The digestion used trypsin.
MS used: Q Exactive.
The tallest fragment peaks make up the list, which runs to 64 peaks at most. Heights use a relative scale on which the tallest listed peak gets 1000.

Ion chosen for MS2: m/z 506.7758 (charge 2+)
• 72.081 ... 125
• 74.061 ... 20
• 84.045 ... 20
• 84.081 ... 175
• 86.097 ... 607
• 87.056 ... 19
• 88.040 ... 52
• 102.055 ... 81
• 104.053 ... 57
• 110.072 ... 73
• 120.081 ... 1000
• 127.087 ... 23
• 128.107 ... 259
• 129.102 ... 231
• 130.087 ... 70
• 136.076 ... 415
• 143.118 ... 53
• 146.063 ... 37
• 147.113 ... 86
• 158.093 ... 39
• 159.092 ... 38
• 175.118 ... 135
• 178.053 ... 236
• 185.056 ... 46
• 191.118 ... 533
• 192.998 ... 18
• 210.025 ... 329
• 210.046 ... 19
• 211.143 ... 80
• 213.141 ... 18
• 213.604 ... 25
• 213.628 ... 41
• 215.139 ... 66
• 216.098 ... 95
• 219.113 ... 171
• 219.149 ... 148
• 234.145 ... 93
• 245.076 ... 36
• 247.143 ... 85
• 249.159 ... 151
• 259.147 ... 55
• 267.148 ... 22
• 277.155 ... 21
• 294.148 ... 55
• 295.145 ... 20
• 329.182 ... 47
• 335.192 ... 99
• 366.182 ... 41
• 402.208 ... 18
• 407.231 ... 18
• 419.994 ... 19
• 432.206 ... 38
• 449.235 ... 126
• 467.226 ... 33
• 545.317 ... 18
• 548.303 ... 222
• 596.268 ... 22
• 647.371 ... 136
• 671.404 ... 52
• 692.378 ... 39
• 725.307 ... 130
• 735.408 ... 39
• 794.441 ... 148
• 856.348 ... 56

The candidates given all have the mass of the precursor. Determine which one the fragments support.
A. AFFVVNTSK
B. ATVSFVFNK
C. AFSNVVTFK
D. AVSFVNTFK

It's A: AFFVVNTSK. Compare the matched b and y ions: 9 for A, 1 for B, 3 for C and 1 for D.

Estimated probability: 0.99
Fragment matches:
- 147.11: y1
- 234.15: y2
- 335.19: y3
- 449.24: y4
- 548.30: y5
- 647.37: y6
- 794.44: y7
- 219.11: b2
- 366.18: b3
- 129.10: y1-H2O
- 130.09: y1-NH3
- 432.21: y4-NH3
- 191.12: a2
- 72.08: imm V
- 74.06: imm T
- 84.08: imm K-NH3
- 87.06: imm N
- 120.08: imm F